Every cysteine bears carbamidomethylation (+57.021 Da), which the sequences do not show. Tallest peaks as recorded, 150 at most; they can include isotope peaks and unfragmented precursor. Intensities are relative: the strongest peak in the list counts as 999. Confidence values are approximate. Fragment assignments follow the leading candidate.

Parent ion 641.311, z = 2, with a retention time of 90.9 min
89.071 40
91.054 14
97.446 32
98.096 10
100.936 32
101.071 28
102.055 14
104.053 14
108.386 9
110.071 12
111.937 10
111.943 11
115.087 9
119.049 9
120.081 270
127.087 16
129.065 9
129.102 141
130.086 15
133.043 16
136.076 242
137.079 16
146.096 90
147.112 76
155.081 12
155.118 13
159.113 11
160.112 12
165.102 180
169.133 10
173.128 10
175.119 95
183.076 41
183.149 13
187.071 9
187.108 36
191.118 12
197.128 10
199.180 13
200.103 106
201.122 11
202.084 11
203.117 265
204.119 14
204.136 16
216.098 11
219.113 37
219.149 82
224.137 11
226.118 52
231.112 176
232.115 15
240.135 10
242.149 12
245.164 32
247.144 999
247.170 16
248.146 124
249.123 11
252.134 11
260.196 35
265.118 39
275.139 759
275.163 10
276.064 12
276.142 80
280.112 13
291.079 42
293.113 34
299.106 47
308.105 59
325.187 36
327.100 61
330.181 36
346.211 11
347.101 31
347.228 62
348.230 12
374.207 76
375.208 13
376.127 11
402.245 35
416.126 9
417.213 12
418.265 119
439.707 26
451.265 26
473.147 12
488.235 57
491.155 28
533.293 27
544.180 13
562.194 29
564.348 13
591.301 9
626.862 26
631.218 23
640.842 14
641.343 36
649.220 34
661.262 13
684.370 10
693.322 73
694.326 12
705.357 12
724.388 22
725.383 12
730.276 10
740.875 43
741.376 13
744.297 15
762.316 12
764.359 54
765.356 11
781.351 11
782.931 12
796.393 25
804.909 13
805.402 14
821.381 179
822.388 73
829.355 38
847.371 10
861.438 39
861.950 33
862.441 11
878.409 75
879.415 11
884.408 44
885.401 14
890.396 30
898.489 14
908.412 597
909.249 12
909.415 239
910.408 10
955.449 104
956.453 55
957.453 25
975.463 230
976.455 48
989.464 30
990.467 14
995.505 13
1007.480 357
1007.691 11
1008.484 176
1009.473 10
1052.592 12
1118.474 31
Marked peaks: int(GA-CO) = 101.071 | imm F = 120.081 | int(GA) = 129.065 | y1-H2O = 129.102 | y1-NH3 = 130.086 | imm C(cam) = 133.043 | y1 = 147.112 | int(VS-CO) = 159.113 | int(SI-CO) = 173.128 | int(DA) = 187.071 | int(VS) = 187.108 | int(SI) = 201.122 | int(SGA) = 216.098 | a2 = 247.144 | a2 13C = 248.146 | y2 = 260.196 | b2 = 275.139 | int(CD) = 276.064 | b2 13C = 276.142 | a3 = 346.211 | int(ACD) = 347.101 | y3 = 347.228 | y3 13C = 348.230 | b3 = 374.207 | b3 13C = 375.208 | int(SGAC) = 376.127 | y4 = 418.265 | y5 = 533.293 | y6 = 693.322 | y6 13C = 694.326 | y7 = 764.359 | y7 13C = 765.356 | y8 = 821.381 | y8 13C = 822.388 | y9-H2O = 890.396 | y9 = 908.412 | y9 13C = 909.415 | y10-H2O = 989.464 | y10-H2O 13C = 990.467 | y10 = 1007.480 | y10 13C = 1008.484
Top hit: [+26.0157]-TFVSGACDASIK
Confidence: leaning
Not ruled out: n/a

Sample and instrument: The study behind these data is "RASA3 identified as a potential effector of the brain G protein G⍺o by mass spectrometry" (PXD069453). Derived from Mus musculus. Conditions of this sample: material: whole brain lysate immunoprecipitate; treatment: anti-Gαo IP, GDP; dose: 100 µM nucleotide; extract: gel plug in-gel tryptic digest. Protein cleavage by trypsin. Precursors were fragmented using HCD; instrument: Q Exactive Plus.